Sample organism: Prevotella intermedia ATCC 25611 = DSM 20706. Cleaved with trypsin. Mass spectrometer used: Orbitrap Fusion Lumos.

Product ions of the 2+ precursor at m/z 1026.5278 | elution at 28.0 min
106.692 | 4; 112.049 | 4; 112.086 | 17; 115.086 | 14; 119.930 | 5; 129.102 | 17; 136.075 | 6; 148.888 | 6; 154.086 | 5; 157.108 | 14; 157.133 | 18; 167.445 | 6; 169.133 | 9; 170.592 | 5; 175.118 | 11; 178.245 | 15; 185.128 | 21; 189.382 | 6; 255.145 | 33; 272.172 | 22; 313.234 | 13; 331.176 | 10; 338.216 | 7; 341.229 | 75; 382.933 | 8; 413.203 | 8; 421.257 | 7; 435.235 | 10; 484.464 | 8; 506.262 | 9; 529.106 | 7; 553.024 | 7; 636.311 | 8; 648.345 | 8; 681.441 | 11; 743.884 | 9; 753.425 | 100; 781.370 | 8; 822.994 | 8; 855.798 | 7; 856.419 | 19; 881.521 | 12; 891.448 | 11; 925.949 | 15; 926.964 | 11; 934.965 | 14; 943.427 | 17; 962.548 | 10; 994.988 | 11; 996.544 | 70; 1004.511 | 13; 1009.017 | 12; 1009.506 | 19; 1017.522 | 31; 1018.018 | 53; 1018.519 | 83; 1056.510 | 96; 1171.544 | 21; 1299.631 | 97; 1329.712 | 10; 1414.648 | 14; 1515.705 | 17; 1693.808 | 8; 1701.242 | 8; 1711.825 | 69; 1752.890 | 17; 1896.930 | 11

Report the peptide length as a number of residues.
Length: 18 residues.

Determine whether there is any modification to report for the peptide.
No.

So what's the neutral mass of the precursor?
With 1.00728 as the proton mass, (m/z − 1.00728) × 2 = 2051.041 Da.

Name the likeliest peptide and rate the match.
{"AIRPVTDKDIYSGSNYPR": "near certain"}

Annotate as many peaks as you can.
753.425 -> b(7); 1299.631 -> y(11); 1056.510 -> y(9); 1018.519 -> p-NH3++ M+1; 341.229 -> b(3); 996.544 -> b(9); 1711.825 -> y(15); 1018.018 -> p-NH3++; 255.145 -> y(2)-NH3; 1017.522 -> p-H2O++; 272.172 -> y(2); 1171.544 -> y(10); 185.128 -> b(2); 856.419 -> y(15)++; 157.133 -> a(2); 112.086 -> imm(R-NH3); 943.427 -> y(8); 1515.705 -> y(13); 925.949 -> y(16)-NH3++; 1414.648 -> y(12); 157.108 -> y(1)-H2O; 313.234 -> a(3); 881.521 -> b(8); 175.118 -> y(1); 435.235 -> y(3); 743.884 -> b(14)-NH3++; 636.311 -> y(5); 413.203 -> internal-PVTD; 1693.808 -> y(15)-H2O; 421.257 -> b(4)-NH3; 136.075 -> imm(Y)